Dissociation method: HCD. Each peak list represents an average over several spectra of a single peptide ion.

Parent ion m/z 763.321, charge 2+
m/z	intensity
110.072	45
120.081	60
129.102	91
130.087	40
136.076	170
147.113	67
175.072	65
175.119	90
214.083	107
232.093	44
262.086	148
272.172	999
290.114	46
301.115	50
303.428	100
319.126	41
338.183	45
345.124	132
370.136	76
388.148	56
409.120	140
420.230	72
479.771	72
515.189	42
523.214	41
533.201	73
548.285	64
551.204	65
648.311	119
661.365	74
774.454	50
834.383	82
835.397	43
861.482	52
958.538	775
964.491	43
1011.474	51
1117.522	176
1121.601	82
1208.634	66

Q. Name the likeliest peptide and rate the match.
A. M(+15.99)NM(+15.99)PWWGGFDPR (confident, 99%)

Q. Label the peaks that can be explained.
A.
272.172: y2
1117.522: y9
262.086: b2
409.120: b3
345.124: b3-64
648.311: y6
175.119: y1
834.383: y7
120.081: immonium F
835.397: y7 13C